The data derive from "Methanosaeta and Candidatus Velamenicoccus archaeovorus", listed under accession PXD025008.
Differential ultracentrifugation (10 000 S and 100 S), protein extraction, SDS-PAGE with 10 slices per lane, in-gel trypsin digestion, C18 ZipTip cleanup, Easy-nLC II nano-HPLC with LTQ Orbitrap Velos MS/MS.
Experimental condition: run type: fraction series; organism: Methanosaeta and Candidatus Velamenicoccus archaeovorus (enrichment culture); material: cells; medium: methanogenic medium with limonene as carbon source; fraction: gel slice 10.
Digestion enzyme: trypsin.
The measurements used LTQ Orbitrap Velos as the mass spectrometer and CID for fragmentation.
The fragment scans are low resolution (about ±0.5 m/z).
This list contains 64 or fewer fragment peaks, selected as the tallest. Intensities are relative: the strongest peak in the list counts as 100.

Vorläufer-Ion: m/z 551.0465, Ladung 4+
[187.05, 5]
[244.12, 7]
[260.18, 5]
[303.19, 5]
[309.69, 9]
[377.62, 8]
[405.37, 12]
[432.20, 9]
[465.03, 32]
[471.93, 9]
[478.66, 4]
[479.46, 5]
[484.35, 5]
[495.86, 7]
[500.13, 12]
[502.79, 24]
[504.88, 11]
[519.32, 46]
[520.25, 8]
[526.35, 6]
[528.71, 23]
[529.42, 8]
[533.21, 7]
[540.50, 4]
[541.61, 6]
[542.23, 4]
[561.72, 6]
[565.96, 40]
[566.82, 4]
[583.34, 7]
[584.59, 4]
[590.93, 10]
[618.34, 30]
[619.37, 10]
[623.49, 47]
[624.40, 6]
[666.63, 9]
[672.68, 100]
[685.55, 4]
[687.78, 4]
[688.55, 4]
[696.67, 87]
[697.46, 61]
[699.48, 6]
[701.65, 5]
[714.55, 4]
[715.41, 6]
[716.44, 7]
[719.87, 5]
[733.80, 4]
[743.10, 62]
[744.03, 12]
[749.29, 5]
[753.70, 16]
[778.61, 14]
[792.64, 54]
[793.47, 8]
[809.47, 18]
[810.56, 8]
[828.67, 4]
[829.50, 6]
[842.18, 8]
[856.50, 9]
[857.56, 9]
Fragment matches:
b2 187.05
y4^2 260.18
y2 303.19
y5^2 309.69
y10^3 377.62
b8^2 405.37
y3 432.20
y12^3 465.03
y13^3 502.79
y4 519.32
y4+i 520.25
b5 526.35
y10^2 565.96
b6 583.34
y5 618.34
y5+i 619.37
y11^2 623.49
y18^3 672.68
y12^2 696.67
y6-H2O 699.48
b13^2 714.55
b14^2 743.10
y13^2 753.70
b15^2 792.64
b8 809.47
b8+i 810.56
b16^2 842.18
Leading candidate: VSPELGLIFDPMKGVVSEQR (confidence 99%)
Elemental formula: C98H161N25O30S | Precursor error: +0.3 ppm | Backbone bonds with an ion: 13 of 19